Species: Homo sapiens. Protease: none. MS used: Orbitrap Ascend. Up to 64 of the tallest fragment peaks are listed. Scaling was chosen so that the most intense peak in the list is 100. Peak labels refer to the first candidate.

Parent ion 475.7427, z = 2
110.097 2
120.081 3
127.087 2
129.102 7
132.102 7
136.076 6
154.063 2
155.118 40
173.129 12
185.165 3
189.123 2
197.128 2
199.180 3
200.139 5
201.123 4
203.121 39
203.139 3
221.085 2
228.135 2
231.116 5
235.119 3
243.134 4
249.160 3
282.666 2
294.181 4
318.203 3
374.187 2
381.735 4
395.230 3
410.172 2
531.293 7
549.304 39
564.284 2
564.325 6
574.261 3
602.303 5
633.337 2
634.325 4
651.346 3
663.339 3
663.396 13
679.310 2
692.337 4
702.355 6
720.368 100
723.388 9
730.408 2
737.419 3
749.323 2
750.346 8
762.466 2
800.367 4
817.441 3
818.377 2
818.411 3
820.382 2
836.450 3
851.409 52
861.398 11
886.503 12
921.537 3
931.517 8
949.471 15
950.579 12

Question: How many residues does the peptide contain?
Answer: It has 9 residues.

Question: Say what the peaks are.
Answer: {"y7": 720.368, "y8": 851.409, "a2": 203.121, "y5": 549.304, "y1-18": 129.102, "y5-18": 531.293, "y7-18": 702.355, "b2": 231.116, "y2": 294.181, "immonium F": 120.081, "y3": 395.230}

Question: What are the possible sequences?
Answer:
  VMGNPGTFK (prob. 0.99)

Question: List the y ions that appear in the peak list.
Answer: y2, y3, y5, y7 and y8.

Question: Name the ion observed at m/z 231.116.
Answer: You are looking at b2 at m/z 231.116, which corresponds to the first 2 residues (VM), charge 1+.

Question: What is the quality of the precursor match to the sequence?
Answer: The mass error is +1.8 ppm, as the calculated m/z is 475.7418.